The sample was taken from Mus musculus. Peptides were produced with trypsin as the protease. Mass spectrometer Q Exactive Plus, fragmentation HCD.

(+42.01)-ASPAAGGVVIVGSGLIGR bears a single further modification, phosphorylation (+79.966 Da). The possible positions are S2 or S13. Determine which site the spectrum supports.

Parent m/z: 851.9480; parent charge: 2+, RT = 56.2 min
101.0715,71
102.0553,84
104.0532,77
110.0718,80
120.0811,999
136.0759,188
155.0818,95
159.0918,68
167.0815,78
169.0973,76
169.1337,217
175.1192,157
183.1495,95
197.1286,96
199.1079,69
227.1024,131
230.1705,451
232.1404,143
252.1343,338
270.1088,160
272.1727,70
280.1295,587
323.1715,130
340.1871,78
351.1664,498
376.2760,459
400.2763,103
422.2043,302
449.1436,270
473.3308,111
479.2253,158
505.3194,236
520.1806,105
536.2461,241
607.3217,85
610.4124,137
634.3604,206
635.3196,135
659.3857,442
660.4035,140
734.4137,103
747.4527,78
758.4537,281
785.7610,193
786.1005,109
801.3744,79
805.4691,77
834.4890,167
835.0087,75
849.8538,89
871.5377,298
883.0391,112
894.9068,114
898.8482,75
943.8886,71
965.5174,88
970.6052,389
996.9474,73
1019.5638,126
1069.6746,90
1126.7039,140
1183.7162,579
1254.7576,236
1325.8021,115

The site is S2, and the peptide is written (+42.01)-AS(+79.97)PAAGGVVIVGSGLIGR. A fit to y7 at 659.3857, y10 at 970.6052 and y13 at 1183.7162 is obtained with S2 and not with S13.

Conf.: 0.99
Matched peaks: internal PA at 169.10; y1 at 175.12; y2 at 232.14; b3-H3PO4 at 280.13; b4-H3PO4 at 351.17; b5-H3PO4 at 422.20; b4 at 449.14; b6-H3PO4 at 479.23; b5 at 520.18; b7-H3PO4 at 536.25; b8-H3PO4 at 635.32; y7 at 659.39; y8 at 758.45; y9 at 871.54; y10 at 970.61; y11 at 1069.67; y12 at 1126.70; y13 at 1183.72; y14 at 1254.76; y15 at 1325.80